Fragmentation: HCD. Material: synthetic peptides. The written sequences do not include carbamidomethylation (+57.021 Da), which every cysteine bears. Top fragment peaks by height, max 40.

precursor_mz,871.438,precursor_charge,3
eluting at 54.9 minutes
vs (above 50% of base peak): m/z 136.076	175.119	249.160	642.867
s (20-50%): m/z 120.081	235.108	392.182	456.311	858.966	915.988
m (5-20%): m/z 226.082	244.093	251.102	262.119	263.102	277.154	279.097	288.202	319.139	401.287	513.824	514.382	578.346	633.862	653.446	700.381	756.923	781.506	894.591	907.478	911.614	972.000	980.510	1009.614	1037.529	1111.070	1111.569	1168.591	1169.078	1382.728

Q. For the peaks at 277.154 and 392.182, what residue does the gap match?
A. The gap equals 115.028 and corresponds to aspartate (D), which has a residue mass of 115.027.

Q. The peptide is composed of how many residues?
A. Number of residues: 21.

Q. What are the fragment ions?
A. y1 at 175.12 | y2 at 288.20 | y3 at 401.29 | y7 at 911.61 | y7²⁺ at 456.31 | y8²⁺ at 513.82 | y9²⁺ at 578.35 | y10²⁺ at 642.87 | y11²⁺ at 700.38 | y12²⁺ at 756.92 | y14²⁺ at 858.97 | y15²⁺ at 915.99 | y16²⁺ at 980.51 | y17²⁺ at 1037.53 | y18²⁺ at 1111.07 | b2 at 277.15 | b3 at 392.18 | y5-NH3 at 653.45 | y6-NH3 at 781.51 | y7-NH3 at 894.59 | y8-NH3 at 1009.61 | y10-H2O²⁺ at 633.86 | y11-NH3 at 1382.73 | y15-NH3²⁺ at 907.48 | y16-NH3²⁺ at 972.00 | a2 at 249.16 | int NE-H2O at 226.08 | int DF-CO at 235.11 | int NE at 244.09 | int YD-CO at 251.10 | int FN at 262.12 | int DF at 263.10 | int YD at 279.10 | int NGF at 319.14 | F immonium at 120.08 | Y immonium at 136.08 | y18²⁺ iso1 at 1111.57

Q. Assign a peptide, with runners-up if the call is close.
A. IYDFNENGFIDEEDLQRIILR
Chance of being right: 99%

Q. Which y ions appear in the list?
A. y1, y2, y3, y7, y8, y9, y10, y11, y12, y14, y15, y16, y17 and y18.

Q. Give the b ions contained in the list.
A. b2 and b3.

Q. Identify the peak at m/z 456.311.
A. The signal at m/z 456.311 is annotated y7²⁺: the last 7 residues (LQRIILR), charge 2+.